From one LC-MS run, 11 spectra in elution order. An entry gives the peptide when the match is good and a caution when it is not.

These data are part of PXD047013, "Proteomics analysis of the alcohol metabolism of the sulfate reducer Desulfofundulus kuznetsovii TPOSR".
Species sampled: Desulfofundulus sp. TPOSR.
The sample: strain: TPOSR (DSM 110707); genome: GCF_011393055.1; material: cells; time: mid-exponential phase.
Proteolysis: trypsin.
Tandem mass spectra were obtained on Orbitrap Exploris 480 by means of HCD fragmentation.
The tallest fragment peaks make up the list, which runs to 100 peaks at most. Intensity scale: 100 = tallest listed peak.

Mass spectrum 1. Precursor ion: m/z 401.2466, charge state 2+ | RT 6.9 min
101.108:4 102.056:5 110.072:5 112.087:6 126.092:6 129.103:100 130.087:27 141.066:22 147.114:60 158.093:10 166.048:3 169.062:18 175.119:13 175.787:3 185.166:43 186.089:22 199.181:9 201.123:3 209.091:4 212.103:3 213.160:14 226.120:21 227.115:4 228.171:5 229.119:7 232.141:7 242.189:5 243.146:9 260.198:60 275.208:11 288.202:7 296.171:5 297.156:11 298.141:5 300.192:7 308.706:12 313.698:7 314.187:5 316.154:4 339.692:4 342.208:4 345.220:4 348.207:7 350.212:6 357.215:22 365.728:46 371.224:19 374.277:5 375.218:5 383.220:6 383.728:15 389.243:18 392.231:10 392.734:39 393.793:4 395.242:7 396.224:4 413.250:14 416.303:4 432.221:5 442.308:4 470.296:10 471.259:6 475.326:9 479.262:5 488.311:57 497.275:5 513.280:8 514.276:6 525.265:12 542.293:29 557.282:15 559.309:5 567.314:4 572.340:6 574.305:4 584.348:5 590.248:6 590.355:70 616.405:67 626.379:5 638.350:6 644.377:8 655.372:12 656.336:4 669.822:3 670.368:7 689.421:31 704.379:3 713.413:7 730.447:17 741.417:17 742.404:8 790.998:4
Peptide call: ANKVEIK (prob. 0.99)
Modified residues: none
Calculated mass: 800.4756 Da
Mass error: +3.8 ppm
Order not shown by the fragments: none
Ions assigned: {"101.108": "imm. K", "102.056": "imm. E", "129.103": "y1-H2O", "130.087": "y1-NH3", "147.114": "y1", "158.093": "a2", "169.062": "b2-NH3", "186.089": "b2", "201.123": "internal-VE-CO", "228.171": "internal-KV", "229.119": "internal-VE", "242.189": "y2-H2O", "243.146": "internal-NK", "260.198": "y2", "296.171": "b3-H2O", "297.156": "b3-NH3", "300.192": "y5-NH3++", "308.706": "y5++", "314.187": "b3", "357.215": "y6-NH3++", "365.728": "y6++", "371.224": "y3-H2O", "389.243": "y3", "392.734": "p-NH3++", "395.242": "b4-H2O", "396.224": "b4-NH3", "413.250": "b4", "470.296": "y4-H2O", "471.259": "internal-NKVE", "488.311": "y4", "525.265": "b5-NH3", "542.293": "b5", "616.405": "y5", "638.350": "b6-NH3", "655.372": "b6", "713.413": "y6-NH3", "730.447": "y6"}

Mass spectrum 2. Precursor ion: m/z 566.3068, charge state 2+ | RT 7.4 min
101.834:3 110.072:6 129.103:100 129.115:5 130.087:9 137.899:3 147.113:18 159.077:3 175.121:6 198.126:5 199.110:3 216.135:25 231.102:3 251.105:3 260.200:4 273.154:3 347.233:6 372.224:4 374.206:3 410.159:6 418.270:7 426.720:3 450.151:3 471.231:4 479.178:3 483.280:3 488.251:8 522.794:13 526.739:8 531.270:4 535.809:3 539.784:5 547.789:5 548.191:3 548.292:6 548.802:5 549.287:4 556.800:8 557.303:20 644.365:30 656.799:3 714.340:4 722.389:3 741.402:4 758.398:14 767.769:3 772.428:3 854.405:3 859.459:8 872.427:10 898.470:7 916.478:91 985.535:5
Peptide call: SKGTNPEASIK (prob. 0.99)
Modified residues: none
Calculated mass: 1130.5932 Da
Mass error: +5.2 ppm
Order not shown by the fragments: P6-E7
Ions assigned: {"129.103": "y1-H2O", "130.087": "y1-NH3", "147.113": "y1", "159.077": "internal-GT", "198.126": "b2-H2O", "199.110": "b2-NH3", "216.135": "b2", "260.200": "y2", "273.154": "b3", "347.233": "y3", "374.206": "b4", "418.270": "y4", "471.231": "b5-NH3", "488.251": "b5", "522.794": "y10++", "557.303": "p-H2O++", "644.365": "y6", "714.340": "b7", "758.398": "y7", "854.405": "b9-H2O", "859.459": "y8", "872.427": "b9", "898.470": "y9-H2O", "916.478": "y9"}

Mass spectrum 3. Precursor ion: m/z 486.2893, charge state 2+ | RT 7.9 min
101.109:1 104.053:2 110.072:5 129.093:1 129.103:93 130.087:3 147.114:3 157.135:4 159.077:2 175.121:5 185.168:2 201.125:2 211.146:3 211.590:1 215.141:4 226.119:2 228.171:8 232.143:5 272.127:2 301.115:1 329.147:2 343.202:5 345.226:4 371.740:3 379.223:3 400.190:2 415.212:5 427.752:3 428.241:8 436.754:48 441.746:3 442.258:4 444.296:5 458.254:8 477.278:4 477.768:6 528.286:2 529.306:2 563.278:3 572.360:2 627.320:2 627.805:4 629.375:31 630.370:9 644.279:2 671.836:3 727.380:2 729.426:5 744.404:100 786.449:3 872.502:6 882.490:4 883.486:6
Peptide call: VKDGQVIGR (prob. 0.99)
Modified residues: none
Calculated mass: 970.5560 Da
Mass error: +8.3 ppm
Order not shown by the fragments: none
Ions assigned: {"101.109": "imm. K", "175.121": "y1", "211.146": "b2-NH3", "228.171": "b2", "232.143": "y2", "301.115": "internal-DGQ", "343.202": "b3", "345.226": "y3", "427.752": "y8-H2O++", "428.241": "y8-NH3++", "436.754": "y8++", "444.296": "y4", "477.278": "p-H2O++", "477.768": "p-NH3++", "528.286": "b5", "572.360": "y5", "629.375": "y6", "727.380": "y7-NH3", "744.404": "y7", "872.502": "y8"}

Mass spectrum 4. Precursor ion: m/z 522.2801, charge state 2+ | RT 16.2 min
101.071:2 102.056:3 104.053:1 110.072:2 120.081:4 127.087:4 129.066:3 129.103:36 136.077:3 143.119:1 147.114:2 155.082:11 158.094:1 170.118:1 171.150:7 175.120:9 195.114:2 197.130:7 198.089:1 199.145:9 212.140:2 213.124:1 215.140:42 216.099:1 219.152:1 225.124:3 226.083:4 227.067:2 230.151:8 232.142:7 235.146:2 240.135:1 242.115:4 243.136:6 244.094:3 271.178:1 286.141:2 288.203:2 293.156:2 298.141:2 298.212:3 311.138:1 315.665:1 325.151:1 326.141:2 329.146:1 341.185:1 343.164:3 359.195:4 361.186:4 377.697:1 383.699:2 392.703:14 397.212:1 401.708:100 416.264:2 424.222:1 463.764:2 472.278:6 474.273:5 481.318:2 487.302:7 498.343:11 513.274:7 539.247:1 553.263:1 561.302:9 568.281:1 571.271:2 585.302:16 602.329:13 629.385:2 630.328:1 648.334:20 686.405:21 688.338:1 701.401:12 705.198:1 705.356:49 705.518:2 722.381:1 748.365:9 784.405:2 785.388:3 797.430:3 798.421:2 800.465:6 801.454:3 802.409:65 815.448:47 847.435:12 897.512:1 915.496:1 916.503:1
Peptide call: QDVVDAQIR (prob. 0.90)
Modified residues: none
Calculated mass: 1042.5407 Da
Mass error: +4.7 ppm
Order not shown by the fragments: none
Ions assigned: {"101.071": "a1", "158.094": "y1-NH3", "175.120": "y1", "216.099": "a2", "226.083": "b2-H2O", "227.067": "b2-NH3", "244.094": "b2", "271.178": "y2-NH3", "288.203": "y2", "293.156": "y5-NH3++", "325.151": "b3-H2O", "343.164": "b3", "416.264": "y3", "424.222": "b4-H2O", "487.302": "y4", "513.274": "p-H2O++", "539.247": "b5-H2O", "585.302": "y5-NH3", "602.329": "y5", "701.401": "y6", "800.465": "y7", "915.496": "y8"}

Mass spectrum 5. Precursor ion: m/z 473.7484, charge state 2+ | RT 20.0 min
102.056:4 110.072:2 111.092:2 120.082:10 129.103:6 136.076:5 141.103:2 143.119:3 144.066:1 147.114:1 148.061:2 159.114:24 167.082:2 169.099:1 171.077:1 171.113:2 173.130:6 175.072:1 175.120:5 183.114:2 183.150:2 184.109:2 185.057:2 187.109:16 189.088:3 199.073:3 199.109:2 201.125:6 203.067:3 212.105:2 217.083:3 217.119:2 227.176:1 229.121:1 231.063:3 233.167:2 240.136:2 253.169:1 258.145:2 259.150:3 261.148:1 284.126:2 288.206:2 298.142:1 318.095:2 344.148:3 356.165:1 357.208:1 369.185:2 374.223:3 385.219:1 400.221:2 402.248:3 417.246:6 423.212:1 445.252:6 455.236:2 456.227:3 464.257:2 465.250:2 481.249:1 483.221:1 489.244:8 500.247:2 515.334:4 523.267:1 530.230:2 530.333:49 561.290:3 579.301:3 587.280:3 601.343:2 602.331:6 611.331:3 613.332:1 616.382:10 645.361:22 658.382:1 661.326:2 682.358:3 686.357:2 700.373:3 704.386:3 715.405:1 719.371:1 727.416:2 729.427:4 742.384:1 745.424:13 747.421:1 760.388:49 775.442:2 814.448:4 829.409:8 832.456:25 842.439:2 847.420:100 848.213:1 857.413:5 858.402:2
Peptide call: VSDDLRLE (prob. 0.99)
Modified residues: none
Calculated mass: 945.4767 Da
Mass error: +5.8 ppm
Order not shown by the fragments: none
Ions assigned: {"102.056": "imm. E", "148.061": "y1", "159.114": "a2", "169.099": "b2-H2O", "175.072": "internal-SD-CO", "185.057": "internal-SD-H2O", "187.109": "b2", "201.125": "internal-DL-CO", "203.067": "internal-SD", "229.121": "internal-DL", "231.063": "internal-DD", "261.148": "y2", "284.126": "b3-H2O", "318.095": "internal-SDD", "344.148": "internal-DDL", "385.219": "internal-DLR", "400.221": "b7++", "417.246": "y3", "500.247": "internal-DDLR", "530.333": "y4", "645.361": "y5", "686.357": "b6", "742.384": "y6-H2O", "760.388": "y6", "829.409": "y7-H2O", "847.420": "y7"}

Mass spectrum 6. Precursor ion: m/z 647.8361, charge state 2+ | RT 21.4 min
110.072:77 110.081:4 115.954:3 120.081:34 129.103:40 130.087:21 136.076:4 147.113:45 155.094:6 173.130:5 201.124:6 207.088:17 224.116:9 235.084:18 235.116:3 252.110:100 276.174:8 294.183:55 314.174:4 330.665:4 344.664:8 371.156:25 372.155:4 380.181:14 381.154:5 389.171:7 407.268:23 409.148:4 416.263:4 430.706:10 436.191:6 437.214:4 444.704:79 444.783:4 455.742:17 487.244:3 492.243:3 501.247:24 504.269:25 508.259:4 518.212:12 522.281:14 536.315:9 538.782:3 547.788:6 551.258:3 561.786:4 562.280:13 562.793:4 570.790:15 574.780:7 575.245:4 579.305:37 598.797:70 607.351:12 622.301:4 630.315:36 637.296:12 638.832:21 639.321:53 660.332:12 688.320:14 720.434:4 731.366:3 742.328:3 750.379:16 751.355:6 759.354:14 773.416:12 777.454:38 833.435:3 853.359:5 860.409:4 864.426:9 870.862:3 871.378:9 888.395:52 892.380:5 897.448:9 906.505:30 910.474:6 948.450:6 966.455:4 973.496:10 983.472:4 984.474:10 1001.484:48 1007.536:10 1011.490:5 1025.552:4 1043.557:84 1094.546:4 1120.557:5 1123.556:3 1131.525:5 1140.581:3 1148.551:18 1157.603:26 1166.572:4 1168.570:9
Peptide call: HNHEGLAELFK (prob. 0.99)
Modified residues: none
Calculated mass: 1293.6466 Da
Mass error: +8.5 ppm
Order not shown by the fragments: none
Ions assigned: {"110.072": "imm. H", "120.081": "imm. F", "129.103": "y1-H2O", "130.087": "y1-NH3", "147.113": "y1", "224.116": "a2", "235.084": "b2-NH3", "252.110": "b2", "276.174": "y2-H2O", "294.183": "y2", "314.174": "internal-LAE", "344.664": "b6++", "371.156": "b3-H2O", "380.181": "b7++", "381.154": "internal-NHE", "389.171": "b3", "407.268": "y3", "436.191": "b8-NH3++", "437.214": "internal-HEGL", "444.704": "b8++", "492.243": "b9-H2O++", "501.247": "b9++", "518.212": "b4", "522.281": "y9++", "536.315": "y4", "570.790": "y10-NH3++", "574.780": "b10++", "579.305": "y10++", "607.351": "y5", "638.832": "p-H2O++", "639.321": "p-NH3++", "688.320": "b6", "720.434": "y6", "731.366": "a7", "742.328": "b7-NH3", "759.354": "b7", "777.454": "y7", "860.409": "a8", "871.378": "b8-NH3", "888.395": "b8", "906.505": "y8", "973.496": "a9", "983.472": "b9-H2O", "1001.484": "b9", "1025.552": "y9-H2O", "1043.557": "y9", "1120.557": "a10", "1131.525": "b10-NH3", "1140.581": "y10-NH3", "1148.551": "b10", "1157.603": "y10"}

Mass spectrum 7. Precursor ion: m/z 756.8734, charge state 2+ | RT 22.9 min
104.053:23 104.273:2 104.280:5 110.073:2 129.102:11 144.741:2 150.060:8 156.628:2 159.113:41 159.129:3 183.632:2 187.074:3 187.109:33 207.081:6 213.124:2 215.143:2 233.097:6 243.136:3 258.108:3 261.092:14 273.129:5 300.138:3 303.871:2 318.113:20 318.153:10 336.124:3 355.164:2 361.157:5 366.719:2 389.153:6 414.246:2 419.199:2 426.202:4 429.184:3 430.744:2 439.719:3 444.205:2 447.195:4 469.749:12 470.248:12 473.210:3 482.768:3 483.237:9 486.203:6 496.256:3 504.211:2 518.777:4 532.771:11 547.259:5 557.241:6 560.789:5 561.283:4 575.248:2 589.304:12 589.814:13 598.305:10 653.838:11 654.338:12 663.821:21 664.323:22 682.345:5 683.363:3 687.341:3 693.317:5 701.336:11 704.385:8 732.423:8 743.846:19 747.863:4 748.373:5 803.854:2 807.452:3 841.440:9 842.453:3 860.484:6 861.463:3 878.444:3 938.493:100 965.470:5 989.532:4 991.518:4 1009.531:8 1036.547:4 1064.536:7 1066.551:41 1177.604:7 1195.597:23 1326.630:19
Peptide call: SVMEGAPHRVLEGM (prob. 0.99)
Modified residues: none
Calculated mass: 1511.7225 Da
Mass error: +6.5 ppm
Order not shown by the fragments: S1-V2
Ions assigned: {"104.053": "imm. M", "110.073": "imm. H", "150.060": "y1", "159.113": "a2", "187.074": "internal-EG", "187.109": "b2", "207.081": "y2", "233.097": "internal-ME-CO", "243.136": "internal-LE", "258.108": "internal-EGA", "261.092": "internal-ME", "300.138": "b3-H2O", "318.113": "y3-H2O", "318.153": "b3", "336.124": "y3", "355.164": "internal-EGAP", "389.153": "internal-MEGA", "419.199": "a4", "429.184": "b4-H2O", "447.195": "b4", "469.749": "y8++", "470.248": "y8++ M+1", "483.237": "b9++", "486.203": "b5-H2O", "496.256": "y9-H2O++", "504.211": "b5", "532.771": "b10++", "547.259": "a6", "557.241": "b6-H2O", "575.248": "b6", "598.305": "y11++", "653.838": "b12++", "654.338": "b12++ M+1", "663.821": "y12++", "664.323": "y12++ M+1", "682.345": "b13++", "704.385": "y6", "732.423": "internal-PHRVLE", "747.863": "p-H2O++", "841.440": "y7", "938.493": "y8", "965.470": "b9", "991.518": "y9-H2O", "1009.531": "y9", "1036.547": "a10", "1064.536": "b10", "1066.551": "y10", "1177.604": "b11", "1195.597": "y11", "1326.630": "y12"}

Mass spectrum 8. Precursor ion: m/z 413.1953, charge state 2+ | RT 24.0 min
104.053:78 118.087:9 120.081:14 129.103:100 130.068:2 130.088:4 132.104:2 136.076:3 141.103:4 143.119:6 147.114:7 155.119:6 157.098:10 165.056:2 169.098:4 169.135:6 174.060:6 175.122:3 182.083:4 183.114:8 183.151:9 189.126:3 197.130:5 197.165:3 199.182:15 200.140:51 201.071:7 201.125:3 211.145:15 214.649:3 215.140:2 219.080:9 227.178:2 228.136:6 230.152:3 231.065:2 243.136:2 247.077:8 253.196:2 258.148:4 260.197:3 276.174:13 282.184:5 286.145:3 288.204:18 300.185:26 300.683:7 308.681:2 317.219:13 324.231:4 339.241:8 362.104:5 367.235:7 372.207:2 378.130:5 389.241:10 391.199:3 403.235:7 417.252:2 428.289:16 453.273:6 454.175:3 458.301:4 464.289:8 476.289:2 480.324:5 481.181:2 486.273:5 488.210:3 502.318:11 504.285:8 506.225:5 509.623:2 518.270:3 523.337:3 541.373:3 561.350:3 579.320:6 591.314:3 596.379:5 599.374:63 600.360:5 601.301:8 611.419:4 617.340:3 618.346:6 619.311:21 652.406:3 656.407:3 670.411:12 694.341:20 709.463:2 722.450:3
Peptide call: MDDFKLG (prob. 0.75)
Ions assigned: {"104.053": "imm. M", "120.081": "imm. F", "189.126": "y2", "219.080": "a2", "247.077": "b2", "317.219": "y3", "362.104": "b3", "464.289": "y4", "579.320": "y5", "694.341": "y6"}

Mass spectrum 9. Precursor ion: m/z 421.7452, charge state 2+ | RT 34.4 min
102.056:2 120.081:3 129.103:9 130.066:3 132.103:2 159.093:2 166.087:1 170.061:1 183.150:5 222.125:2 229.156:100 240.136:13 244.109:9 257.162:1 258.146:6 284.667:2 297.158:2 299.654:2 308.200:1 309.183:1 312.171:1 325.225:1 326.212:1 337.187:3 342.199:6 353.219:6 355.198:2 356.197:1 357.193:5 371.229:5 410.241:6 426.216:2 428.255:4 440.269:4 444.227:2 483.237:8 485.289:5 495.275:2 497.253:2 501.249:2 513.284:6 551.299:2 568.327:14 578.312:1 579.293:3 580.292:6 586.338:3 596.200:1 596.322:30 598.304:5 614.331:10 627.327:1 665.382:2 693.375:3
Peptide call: TRDAGLPL (prob. 0.90)
Modified residues: none
Calculated mass: 841.4658 Da
Mass error: +12.0 ppm
Order not shown by the fragments: T1-A4
Ions assigned: {"132.103": "y1", "229.156": "y2", "356.197": "b7++", "426.216": "b4-H2O", "444.227": "b4", "483.237": "b5-H2O", "501.249": "b5", "586.338": "a6", "596.322": "b6-H2O", "614.331": "b6", "693.375": "b7-H2O"}

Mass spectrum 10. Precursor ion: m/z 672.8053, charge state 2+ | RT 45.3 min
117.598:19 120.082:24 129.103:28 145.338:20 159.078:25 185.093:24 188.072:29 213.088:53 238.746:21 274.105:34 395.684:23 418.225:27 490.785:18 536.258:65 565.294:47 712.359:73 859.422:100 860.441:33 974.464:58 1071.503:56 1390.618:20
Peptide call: TGDPDFFFGRW (prob. 0.99)
Modified residues: none
Calculated mass: 1343.5935 Da
Mass error: +1.9 ppm
Order not shown by the fragments: T1-G2, G9-W11
Ions assigned: {"120.082": "imm. F", "159.078": "b2", "185.093": "internal-DP-CO", "213.088": "internal-DP", "274.105": "b3", "418.225": "y3", "536.258": "y8++", "565.294": "y4", "712.359": "y5", "859.422": "y6", "974.464": "y7", "1071.503": "y8"}

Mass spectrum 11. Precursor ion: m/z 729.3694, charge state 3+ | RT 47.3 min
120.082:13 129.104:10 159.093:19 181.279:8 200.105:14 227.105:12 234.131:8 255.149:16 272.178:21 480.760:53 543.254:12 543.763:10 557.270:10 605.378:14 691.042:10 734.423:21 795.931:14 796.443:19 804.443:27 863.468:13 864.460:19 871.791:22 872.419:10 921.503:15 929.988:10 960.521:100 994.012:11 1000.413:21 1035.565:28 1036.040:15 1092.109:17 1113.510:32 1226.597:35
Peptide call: AQEGMRPDDLLPEELGRLF (prob. 0.90)
Modified residues: none
Calculated mass: 2185.0838 Da
Mass error: +1.2 ppm
Order not shown by the fragments: A1-Q2, E3-D9, L15-F19
Ions assigned: {"120.082": "imm. F", "200.105": "b2", "227.105": "internal-PE", "480.760": "y8++", "605.378": "y5", "734.423": "y6", "863.468": "y7", "960.521": "y8", "994.012": "y17++", "1000.413": "b9", "1113.510": "b10", "1226.597": "b11"}